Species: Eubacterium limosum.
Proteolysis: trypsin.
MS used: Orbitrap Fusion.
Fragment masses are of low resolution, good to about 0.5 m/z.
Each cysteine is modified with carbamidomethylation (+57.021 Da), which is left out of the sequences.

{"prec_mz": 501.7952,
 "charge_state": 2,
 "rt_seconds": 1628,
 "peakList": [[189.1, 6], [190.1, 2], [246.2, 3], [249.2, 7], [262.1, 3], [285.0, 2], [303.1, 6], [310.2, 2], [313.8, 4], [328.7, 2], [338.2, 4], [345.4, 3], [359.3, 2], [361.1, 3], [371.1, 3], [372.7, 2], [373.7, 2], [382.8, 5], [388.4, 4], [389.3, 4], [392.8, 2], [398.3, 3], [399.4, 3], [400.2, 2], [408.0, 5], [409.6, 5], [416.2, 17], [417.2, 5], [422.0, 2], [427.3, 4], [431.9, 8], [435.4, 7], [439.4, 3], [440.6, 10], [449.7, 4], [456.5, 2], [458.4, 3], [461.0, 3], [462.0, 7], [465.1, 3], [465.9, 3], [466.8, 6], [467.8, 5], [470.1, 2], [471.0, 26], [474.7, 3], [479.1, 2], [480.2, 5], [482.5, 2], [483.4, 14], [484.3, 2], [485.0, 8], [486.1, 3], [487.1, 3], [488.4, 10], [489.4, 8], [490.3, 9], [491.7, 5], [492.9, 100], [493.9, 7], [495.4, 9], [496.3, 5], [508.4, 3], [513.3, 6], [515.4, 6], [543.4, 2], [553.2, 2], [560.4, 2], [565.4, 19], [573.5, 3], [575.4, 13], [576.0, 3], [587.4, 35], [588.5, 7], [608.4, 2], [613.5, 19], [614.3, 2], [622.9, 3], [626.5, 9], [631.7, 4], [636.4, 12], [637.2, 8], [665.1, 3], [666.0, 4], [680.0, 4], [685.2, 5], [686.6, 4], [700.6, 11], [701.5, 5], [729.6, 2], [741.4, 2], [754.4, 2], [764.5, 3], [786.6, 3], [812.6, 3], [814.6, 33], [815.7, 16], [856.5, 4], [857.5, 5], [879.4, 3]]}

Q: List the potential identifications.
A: STNLVEIVK [0.99]

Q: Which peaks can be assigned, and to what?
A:
189.1  b2
246.2  y2
303.1  b3
359.3  y3
398.3  b4-H2O
416.2  b4
417.2  b4 13C
488.4  y4
492.9  prec-H2O++
515.4  b5
587.4  y5
588.5  y5 13C
626.5  b6-H2O
700.6  y6
701.5  y6 13C
814.6  y7
815.7  y7 13C
856.5  b8

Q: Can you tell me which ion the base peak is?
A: m/z 492.9 is due to prec-H2O++, that is, the whole peptide after loss of water.

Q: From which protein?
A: NADH dehydrogenase (B2M23_06195, A0AAC9W1Z3), residues 2 to 10 (not unique: other genes encoding it, 1).

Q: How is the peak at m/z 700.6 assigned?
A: It is y6 at m/z 700.6: the last 6 residues (LVEIVK), charge 1+.